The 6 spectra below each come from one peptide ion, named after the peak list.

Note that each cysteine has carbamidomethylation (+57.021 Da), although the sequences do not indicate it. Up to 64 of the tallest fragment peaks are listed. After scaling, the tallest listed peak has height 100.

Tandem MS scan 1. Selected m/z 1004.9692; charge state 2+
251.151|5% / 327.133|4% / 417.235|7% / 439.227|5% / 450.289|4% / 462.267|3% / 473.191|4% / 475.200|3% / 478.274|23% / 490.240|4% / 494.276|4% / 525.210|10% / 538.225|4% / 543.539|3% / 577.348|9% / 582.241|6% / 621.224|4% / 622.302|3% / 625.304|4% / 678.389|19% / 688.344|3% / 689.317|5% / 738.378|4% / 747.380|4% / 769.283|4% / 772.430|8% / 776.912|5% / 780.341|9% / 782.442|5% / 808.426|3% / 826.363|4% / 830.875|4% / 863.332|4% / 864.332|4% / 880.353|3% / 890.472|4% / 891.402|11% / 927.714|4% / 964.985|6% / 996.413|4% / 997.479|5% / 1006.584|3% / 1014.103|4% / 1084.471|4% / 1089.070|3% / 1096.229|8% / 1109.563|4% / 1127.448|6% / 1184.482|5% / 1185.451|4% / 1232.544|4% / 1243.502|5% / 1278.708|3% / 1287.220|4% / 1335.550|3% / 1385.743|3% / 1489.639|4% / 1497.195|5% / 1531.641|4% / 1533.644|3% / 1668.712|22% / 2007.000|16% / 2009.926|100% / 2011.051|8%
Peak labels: 780.341 (y6) | 996.413 (y8) | 1127.448 (y9) | 1184.482 (y10) | 1531.641 (y13) | 1668.712 (y14) | 891.402 (y15++) | 478.274 (b4) | 577.348 (b5) | 678.389 (b6) | 826.363 (y14-NH3++) | 808.426 (b7-NH3)
Best match: NILHVTFGMTDDMIMDR
Reliability: almost certain
Elemental formula: C85H137N23O27S3
Mass error: +1.1 ppm
Bonds covered: 9 of 16
Source protein: Calaxin (Clxn, Q9D3N2)

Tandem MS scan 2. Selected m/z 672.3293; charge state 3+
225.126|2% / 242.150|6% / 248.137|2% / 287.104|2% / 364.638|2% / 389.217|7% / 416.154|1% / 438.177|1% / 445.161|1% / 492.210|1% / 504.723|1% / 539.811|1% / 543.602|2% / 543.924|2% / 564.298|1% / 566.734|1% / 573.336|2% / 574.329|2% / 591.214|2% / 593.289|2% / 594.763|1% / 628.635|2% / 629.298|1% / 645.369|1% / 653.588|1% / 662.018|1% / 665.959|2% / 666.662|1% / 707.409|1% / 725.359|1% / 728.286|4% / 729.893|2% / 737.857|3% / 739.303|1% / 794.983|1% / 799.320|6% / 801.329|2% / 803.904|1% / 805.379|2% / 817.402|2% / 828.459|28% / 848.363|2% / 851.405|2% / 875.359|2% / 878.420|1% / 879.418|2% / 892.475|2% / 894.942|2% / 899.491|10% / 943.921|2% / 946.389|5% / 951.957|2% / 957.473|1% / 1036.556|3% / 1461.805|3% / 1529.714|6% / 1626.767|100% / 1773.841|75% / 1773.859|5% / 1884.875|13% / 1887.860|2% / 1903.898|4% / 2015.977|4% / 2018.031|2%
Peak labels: 573.336 (y5) | 828.459 (y8) | 899.491 (y9) | 1036.556 (y10) | 1529.714 (y14) | 1626.767 (y15) | 1773.841 (y16) | 242.150 (b2) | 389.217 (b3) | 805.379 (y15-NH3++) | 878.420 (y16-H2O++) | 1884.875 (y17-NH3) | 225.126 (b2-NH3) | 666.662 (p-NH3+++) | 728.286 (internal-PGECFH)
Best match: IQFPGECFHAPSAPITSR
Reliability: highly likely
Elemental formula: C90H135N25O26S
Mass error: -3.5 ppm
Bonds covered: 7 of 17
Source protein: Cilia- and flagella-associated protein 276 (Cfap276, Q9DAD0)

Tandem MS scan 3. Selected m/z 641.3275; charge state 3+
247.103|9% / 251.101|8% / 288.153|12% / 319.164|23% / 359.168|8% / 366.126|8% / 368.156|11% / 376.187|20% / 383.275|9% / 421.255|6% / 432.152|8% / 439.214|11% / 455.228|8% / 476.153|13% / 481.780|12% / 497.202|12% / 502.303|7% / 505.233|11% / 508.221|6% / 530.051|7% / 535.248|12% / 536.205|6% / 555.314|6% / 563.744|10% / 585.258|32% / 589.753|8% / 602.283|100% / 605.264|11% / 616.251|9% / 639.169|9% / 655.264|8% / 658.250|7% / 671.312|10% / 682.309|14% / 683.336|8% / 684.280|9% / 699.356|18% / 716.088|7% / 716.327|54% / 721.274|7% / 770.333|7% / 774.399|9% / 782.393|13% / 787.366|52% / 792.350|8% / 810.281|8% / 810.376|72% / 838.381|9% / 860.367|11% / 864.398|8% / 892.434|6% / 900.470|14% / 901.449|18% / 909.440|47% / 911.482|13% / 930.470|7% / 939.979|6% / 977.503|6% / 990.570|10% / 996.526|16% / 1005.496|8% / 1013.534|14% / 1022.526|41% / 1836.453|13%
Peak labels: 376.187 (y4) | 505.233 (y5) | 602.283 (y6) | 716.327 (y7) | 787.366 (y8) | 1013.534 (y10) | 535.248 (b5) | 682.309 (b6) | 810.376 (b7) | 909.440 (b8) | 455.228 (b8++) | 1022.526 (b9) | 359.168 (y4-NH3) | 585.258 (y6-NH3) | 770.333 (y8-NH3) | 792.350 (b7-H2O) | 1005.496 (b9-NH3) | 497.202 (internal-SDFF)
Best match: KGSDFFQVLLANPEGSGR
Reliability: almost certain
Elemental formula: C85H132N24O27
Mass error: -4.5 ppm
Bonds covered: 10 of 17
Source protein: Transmembrane and coiled-coil domain-containing protein 2 (Tmco2, P0C1V4)

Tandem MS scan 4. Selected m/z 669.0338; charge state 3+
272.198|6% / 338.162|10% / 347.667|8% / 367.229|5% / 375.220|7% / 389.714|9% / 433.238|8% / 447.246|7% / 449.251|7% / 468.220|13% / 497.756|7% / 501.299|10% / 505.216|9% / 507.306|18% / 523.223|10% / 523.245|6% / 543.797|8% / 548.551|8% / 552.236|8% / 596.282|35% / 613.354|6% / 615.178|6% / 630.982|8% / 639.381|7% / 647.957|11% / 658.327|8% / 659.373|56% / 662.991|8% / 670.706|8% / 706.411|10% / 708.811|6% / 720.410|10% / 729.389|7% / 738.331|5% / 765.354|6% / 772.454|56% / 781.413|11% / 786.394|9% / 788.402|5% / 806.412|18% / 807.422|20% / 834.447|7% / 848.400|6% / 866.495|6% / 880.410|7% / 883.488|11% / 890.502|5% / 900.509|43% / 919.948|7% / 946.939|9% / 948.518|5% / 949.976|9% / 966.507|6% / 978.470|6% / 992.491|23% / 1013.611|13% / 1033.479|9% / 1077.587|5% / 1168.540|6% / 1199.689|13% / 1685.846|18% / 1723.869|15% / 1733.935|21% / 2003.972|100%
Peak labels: 375.220 (y3) | 659.373 (y6) | 772.454 (y7) | 900.509 (y8) | 1013.611 (y9) | 507.306 (y9++) | 1199.689 (y10) | 468.220 (b4) | 596.282 (b5) | 806.412 (b7) | 992.491 (b8) | 883.488 (y8-NH3) | 338.162 (b6-H2O++) | 788.402 (b7-H2O) | 807.422 (b14-NH3++)
Best match: THQTQPLWLQLGQVLDK
Reliability: almost certain
Elemental formula: C91H145N25O26
Mass error: +0.2 ppm
Bonds covered: 8 of 16
Source protein: Ubiquitin-like protein 4B (Ubl4b, Q9CQ84)

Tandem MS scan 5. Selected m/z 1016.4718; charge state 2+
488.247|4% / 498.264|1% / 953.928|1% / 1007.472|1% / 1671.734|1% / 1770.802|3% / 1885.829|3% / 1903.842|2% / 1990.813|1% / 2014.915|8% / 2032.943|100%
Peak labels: 498.264 (y4) | 1903.842 (y16) | 488.247 (b4) | 1671.734 (b14) | 1770.802 (b15) | 1885.829 (b16) | 1007.472 (p-H2O++)
Best match: KPFDPENTEEAEFHVDK
Reliability: highly likely
Elemental formula: C90H130N22O32
Mass error: +3.4 ppm
Bonds covered: 6 of 16
Source protein: Alpha-1-antitrypsin 1-2 (Serpina1b, P22599)

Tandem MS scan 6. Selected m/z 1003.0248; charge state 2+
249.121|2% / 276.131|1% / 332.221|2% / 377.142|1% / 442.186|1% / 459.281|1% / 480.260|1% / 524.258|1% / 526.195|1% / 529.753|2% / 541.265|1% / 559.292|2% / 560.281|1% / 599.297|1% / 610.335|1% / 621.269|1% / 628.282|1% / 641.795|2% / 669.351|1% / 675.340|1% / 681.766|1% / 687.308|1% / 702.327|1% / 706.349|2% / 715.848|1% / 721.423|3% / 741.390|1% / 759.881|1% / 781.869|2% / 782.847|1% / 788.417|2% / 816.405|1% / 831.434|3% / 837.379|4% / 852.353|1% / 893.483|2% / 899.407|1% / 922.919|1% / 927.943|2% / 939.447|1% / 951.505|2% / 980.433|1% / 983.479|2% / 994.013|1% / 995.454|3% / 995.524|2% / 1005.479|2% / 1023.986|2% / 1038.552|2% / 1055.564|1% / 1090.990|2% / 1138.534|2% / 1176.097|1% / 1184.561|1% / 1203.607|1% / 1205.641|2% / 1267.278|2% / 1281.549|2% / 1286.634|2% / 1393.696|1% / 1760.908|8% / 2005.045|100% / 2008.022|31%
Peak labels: 721.423 (y6) | 893.483 (y8) | 831.434 (y16++) | 1760.908 (y17) | 560.281 (b5) | 1055.564 (b10) | 1038.552 (b10-NH3) | 994.013 (p-H2O++) | 2005.045 (p)
Best match: MLVSENKPGVGGDLLYGQK
Reliability: highly likely
Elemental formula: C88H145N23O28S
Mass error: +0.0 ppm
Bonds covered: 6 of 18
Source protein: EF-hand domain-containing family member C2 (Efhc2, Q9D485)

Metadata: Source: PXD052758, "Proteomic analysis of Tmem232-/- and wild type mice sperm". The sample is from Mus musculus. Proteins were digested with trypsin. Mass spectrometer used: timsTOF Pro. Charge deconvolution was applied to those fragments whose charge was readable.